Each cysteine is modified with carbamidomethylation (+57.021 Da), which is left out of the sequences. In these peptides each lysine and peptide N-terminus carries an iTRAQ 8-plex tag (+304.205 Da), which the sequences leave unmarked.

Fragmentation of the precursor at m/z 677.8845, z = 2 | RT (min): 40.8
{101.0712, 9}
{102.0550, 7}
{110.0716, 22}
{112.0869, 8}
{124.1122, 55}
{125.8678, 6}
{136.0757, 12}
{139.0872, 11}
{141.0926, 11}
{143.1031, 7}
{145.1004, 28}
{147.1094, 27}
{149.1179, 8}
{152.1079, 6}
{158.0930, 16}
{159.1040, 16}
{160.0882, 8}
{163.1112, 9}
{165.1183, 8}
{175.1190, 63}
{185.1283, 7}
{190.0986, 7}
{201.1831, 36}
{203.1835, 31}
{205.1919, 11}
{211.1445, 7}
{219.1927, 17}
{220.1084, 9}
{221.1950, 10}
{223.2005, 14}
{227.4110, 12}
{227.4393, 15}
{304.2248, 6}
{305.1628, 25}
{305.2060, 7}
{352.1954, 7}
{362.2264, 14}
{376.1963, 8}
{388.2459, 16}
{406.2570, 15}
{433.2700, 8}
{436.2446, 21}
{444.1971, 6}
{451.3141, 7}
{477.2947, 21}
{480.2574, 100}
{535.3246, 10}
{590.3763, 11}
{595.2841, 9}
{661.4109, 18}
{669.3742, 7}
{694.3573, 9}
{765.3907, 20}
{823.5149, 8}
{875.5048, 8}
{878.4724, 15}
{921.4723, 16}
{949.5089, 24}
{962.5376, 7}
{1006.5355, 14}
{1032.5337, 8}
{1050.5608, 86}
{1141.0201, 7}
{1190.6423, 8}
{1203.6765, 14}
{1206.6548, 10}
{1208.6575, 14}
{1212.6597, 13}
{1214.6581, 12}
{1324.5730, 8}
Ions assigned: 175.1190 = y1 +R, 480.2574 = y4 +SAF, 595.2841 = y5 +D, 694.3573 = y6 +V, 765.3907 = y7 +A, 878.4724 = y8 +L, 949.5089 = y9 +A, 406.2570 = b1 +T, 477.2947 = b2 +A, 590.3763 = b3 +L, 661.4109 = b4 +A, 875.5048 = b6 +VD, 962.5376 = b7 +S, 158.0930 = y1-NH3, 305.1628 = y2-NH3, 376.1963 = y3-NH3, 669.3742 = precursor-NH3++, 112.0869 = Imm-R-NH3
ID: TALAVDSAFR
Conf.: very strong
Molecular formula: C53[13C]7H99N16[15N]O18
Calculated mass: 1353.7559 Da
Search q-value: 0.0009
Neutral mass: 1353.754 Da
Residues the ladder does not order: A8-F9

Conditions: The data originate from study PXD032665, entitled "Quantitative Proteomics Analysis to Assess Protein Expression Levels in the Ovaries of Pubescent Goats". Species of origin: Capra hircus. Sample conditions: strain: Anhui white goat; material: ovary; itraq mix: prepubertal and pubertal ovaries. The peptides come from proteins digested with trypsin. Instrument: Q Exactive HF.